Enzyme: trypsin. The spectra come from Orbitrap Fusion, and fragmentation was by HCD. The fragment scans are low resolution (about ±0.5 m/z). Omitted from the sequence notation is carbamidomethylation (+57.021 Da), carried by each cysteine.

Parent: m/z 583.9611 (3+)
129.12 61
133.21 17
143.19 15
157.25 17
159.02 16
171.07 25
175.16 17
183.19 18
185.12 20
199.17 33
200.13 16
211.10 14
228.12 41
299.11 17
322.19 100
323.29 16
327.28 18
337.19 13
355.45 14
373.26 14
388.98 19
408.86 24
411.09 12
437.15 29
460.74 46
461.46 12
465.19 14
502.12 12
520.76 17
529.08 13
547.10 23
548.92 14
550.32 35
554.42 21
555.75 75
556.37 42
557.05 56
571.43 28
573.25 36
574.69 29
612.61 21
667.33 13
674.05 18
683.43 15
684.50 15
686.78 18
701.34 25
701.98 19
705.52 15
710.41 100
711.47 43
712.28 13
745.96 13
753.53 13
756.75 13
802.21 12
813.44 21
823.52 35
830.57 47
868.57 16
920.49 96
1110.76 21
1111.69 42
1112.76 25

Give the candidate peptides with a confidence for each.
  KMLEAQEPLCLDFR (0.99)

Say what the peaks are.
y1: 175.16
y2: 322.19
b3: 373.26
y3: 437.15
y7++: 460.74
b4: 502.12
b9++: 520.76
y4: 550.32
b5: 573.25
b6-H2O: 683.43
b6: 701.34
y5: 710.41
y5 13C: 711.47
y12++: 745.96
y6: 823.52
b7: 830.57
y7: 920.49

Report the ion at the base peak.
What appears at m/z 710.41 is y5, namely the last 5 residues (CLDFR), charge 1+.

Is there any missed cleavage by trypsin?
1 altogether: after K1.